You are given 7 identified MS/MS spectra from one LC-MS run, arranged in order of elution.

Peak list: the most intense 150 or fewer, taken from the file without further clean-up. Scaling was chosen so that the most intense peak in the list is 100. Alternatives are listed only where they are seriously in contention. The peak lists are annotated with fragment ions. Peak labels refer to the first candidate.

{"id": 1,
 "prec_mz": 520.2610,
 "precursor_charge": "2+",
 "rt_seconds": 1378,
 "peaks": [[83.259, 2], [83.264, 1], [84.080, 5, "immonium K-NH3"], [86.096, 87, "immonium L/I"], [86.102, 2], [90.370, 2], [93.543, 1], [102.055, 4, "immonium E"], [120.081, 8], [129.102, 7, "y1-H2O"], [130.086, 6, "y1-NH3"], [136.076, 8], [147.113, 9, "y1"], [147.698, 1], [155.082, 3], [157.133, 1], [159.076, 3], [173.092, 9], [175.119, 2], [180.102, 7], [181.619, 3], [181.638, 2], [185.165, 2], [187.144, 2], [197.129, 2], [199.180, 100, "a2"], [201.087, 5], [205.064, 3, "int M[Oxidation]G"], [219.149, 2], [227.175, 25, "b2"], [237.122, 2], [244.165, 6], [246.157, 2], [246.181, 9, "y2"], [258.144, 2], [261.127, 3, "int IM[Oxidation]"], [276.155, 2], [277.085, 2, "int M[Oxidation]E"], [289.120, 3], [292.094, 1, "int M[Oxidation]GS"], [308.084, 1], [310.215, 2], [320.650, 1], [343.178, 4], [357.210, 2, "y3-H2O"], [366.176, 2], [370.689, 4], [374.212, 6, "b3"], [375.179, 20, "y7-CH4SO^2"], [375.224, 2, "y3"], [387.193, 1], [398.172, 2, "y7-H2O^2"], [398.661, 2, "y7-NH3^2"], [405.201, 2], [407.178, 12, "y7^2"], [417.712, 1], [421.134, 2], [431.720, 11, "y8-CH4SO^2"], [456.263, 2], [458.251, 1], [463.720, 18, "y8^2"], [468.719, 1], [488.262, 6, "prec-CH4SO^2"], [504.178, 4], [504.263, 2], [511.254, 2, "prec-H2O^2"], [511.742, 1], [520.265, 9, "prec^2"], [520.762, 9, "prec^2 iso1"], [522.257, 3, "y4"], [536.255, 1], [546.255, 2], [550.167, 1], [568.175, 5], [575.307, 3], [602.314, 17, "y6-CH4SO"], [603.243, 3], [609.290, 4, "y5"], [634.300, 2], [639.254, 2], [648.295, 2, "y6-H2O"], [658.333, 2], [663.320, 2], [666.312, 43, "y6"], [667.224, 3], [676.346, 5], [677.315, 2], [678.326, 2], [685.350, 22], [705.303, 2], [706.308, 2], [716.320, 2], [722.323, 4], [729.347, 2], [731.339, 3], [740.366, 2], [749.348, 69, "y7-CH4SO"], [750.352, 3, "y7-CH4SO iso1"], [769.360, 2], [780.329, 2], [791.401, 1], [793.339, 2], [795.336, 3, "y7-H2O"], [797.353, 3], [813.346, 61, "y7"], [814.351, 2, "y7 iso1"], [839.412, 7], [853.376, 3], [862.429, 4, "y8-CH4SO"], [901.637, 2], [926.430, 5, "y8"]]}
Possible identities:
#1 LIM[Oxidation]GSM[Oxidation]EVK (99%)
PTMs: oxidation on M3 and oxidation on M6
Chemical formula: C43H78N10O15S2
Order not fixed by the main ion series: none

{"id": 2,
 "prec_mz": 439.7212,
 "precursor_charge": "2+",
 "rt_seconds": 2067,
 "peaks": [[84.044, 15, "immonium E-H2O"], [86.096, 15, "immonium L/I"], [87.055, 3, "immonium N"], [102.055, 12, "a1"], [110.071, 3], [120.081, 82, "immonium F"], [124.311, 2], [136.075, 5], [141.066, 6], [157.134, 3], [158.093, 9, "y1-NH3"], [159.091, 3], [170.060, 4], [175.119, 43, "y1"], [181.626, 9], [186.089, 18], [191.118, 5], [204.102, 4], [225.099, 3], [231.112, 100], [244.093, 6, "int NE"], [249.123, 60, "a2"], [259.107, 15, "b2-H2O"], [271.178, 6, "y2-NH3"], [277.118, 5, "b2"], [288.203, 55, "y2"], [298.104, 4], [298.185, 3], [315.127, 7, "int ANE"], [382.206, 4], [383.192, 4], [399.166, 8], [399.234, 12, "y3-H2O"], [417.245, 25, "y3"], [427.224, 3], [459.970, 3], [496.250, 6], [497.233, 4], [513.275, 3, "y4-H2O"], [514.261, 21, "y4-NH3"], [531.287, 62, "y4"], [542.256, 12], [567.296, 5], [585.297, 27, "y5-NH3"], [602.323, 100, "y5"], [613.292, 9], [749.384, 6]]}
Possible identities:
#1 EFANELR (99%)
PTMs: none
Chemical formula: C38H59N11O13
Order not fixed by the main ion series: E1-F2

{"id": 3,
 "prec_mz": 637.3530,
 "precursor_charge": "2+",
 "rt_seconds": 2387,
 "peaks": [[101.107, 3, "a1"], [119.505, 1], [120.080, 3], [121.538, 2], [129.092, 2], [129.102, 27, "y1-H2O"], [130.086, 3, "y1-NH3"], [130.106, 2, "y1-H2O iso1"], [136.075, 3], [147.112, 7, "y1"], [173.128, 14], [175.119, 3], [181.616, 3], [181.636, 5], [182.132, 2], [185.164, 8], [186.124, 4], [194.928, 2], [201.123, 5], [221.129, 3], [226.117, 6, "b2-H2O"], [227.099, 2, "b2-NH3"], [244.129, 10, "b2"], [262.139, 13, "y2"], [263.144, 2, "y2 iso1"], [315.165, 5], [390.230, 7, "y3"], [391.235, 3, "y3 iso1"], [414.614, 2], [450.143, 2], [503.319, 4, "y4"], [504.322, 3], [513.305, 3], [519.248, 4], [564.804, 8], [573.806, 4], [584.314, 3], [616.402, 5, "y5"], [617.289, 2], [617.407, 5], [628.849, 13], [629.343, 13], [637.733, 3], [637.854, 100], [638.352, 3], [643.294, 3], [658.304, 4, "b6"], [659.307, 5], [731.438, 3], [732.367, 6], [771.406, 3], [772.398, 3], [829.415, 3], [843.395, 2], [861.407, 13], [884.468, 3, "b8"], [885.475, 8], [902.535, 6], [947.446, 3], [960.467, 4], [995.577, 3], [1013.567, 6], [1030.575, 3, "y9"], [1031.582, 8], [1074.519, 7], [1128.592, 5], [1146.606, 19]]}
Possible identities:
#1 KDEGIDLLKDK (99%)
PTMs: none
Chemical formula: C55H96N14O20
Order not fixed by the main ion series: K1-D2, E3-D6

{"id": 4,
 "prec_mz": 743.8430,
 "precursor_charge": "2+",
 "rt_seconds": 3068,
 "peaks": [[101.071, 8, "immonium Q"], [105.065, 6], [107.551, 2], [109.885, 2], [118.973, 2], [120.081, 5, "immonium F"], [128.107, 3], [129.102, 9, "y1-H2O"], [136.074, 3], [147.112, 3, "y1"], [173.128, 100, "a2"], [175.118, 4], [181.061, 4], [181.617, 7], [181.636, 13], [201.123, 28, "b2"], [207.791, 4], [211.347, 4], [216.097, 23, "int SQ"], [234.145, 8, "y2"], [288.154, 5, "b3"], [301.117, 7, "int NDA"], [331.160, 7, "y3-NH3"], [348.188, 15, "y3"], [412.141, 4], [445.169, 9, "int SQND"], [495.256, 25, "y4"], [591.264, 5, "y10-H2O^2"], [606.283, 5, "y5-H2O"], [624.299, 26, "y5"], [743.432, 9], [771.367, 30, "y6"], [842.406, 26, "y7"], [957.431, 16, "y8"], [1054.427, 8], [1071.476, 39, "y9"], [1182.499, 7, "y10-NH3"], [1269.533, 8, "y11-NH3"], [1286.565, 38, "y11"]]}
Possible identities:
#1 TVSQNDAFEFNSK (99%)
PTMs: none
Chemical formula: C64H95N17O24
Order not fixed by the main ion series: T1-V2

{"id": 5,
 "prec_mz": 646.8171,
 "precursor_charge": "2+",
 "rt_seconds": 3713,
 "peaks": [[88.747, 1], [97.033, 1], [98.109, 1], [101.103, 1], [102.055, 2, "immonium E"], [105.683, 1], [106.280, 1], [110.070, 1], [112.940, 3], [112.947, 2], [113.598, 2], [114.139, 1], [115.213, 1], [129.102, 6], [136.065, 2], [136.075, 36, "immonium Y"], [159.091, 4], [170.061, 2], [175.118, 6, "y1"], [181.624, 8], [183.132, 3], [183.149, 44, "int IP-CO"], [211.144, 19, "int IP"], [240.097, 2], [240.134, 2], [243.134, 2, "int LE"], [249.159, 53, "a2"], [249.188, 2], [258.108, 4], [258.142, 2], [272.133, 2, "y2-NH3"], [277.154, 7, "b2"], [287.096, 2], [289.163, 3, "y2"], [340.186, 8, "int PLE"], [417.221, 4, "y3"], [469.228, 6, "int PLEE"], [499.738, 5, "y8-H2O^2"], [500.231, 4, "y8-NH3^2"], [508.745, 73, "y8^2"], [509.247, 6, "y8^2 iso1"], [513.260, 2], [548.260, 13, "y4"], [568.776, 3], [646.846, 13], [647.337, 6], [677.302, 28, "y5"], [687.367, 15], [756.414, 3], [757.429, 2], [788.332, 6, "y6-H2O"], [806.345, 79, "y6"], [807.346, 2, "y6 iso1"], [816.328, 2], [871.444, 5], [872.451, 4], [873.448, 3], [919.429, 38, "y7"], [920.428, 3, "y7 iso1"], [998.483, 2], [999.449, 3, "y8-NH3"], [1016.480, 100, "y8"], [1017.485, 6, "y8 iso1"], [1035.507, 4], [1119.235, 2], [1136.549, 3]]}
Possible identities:
#1 YIPLEEMQNR (99%)
PTMs: none
Chemical formula: C56H89N15O18S
Order not fixed by the main ion series: Y1-I2

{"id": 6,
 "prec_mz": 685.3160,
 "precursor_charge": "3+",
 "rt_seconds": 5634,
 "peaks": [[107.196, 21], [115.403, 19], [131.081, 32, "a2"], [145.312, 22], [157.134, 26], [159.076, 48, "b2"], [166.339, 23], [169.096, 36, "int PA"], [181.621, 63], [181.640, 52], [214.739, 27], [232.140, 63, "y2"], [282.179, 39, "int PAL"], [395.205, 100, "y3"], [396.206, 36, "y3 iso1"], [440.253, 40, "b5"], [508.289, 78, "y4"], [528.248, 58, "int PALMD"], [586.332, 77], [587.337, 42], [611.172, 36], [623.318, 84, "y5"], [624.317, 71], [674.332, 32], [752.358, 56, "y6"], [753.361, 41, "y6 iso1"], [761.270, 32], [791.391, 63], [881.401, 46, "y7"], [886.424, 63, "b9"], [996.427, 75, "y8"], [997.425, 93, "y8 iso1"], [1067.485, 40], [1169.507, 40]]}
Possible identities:
#1 ASPALMDLSTADEEDLYGR (99%)
PTMs: none
Chemical formula: C86H136N22O34S
Order not fixed by the main ion series: A1-S2, P3-L5, M6-S9, T10-A11, G18-R19

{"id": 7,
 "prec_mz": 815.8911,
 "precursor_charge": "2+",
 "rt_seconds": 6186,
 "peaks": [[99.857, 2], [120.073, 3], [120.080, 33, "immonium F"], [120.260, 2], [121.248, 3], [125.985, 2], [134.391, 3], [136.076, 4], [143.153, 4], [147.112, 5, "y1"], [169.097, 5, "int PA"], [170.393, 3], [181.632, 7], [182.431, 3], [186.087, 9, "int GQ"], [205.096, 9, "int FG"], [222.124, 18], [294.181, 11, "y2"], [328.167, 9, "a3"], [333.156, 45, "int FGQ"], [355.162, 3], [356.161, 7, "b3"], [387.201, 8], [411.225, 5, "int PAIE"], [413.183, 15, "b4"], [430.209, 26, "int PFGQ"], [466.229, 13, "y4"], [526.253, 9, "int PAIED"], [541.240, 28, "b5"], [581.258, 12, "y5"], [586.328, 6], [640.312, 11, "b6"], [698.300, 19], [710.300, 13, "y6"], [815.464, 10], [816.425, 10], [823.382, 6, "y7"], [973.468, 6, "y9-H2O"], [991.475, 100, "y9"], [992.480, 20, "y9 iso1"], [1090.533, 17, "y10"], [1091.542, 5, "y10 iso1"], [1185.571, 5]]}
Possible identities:
#1 [Gln->pyro-Glu]-QPFGQVPAIEDGDFK (99%)
PTMs: cyclisation to pyroglutamate on the N-terminus
Chemical formula: C75H107N17O24
Order not fixed by the main ion series: Q1-F3, P7-A8, G12-D13

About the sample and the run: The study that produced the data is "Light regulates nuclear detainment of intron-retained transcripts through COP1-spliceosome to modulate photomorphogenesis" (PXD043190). The biological source of the sample is Arabidopsis thaliana. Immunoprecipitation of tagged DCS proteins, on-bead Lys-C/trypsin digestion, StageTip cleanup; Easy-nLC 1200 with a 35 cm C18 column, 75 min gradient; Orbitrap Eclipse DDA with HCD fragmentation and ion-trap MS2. The sample: genotype: DCS1 overexpression (YFP tag); treatment: immunoprecipitation bait DCS1 (YFP tag). Protease for the digest: trypsin. The method of fragmentation was HCD.